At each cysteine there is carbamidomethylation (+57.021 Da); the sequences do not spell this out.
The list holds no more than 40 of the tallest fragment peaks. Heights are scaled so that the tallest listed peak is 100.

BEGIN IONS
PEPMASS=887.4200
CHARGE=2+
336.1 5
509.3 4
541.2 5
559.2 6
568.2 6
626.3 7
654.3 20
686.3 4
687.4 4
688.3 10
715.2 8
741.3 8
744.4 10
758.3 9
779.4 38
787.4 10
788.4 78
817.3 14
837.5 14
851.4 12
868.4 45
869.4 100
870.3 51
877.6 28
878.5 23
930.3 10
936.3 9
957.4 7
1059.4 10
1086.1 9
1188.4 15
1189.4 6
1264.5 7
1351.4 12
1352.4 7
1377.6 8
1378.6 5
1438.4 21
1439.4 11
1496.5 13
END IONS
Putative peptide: VVHSYEELEENYTR(+6), firm, 99%
Mods: a heavy SILAC label on R14; Formula: C71[13C]6H114N20O28; Mass error: -3.3 ppm; Explained intensity: 41%; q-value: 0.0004; Protein: Pyruvate carboxylase, mitochondrial (PC, P11498); Protein's organism: Homo sapiens; Neutral mass: 1772.825 Da
Explained peaks: y4 (559.2); y5 +E (688.3); y6 +E (817.3); y7 +L (930.3); y8 +E (1059.4); y9 +E (1188.4); y10 +Y (1351.4); y11 +S (1438.4); y12^2 +H (788.4); b3 +VVH (336.1); b6 +SYE (715.2); b8 +EL (957.4); y4-H2O (541.2); y12-H2O^2 (779.4); b5-H2O (568.2); a6 (687.4); y9 isotope (1189.4); y10 isotope (1352.4); y11 isotope (1439.4)

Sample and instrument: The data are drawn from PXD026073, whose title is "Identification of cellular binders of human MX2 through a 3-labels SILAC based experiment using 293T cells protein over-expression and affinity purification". Species of origin: Homo sapiens. The sample: strain: 293T; material: cell lysate; extract: streptavidin affinity purification. The digest was prepared with trypsin. The mass spectrometer was LTQ Orbitrap Velos. Fragment tolerance: 0.5 m/z.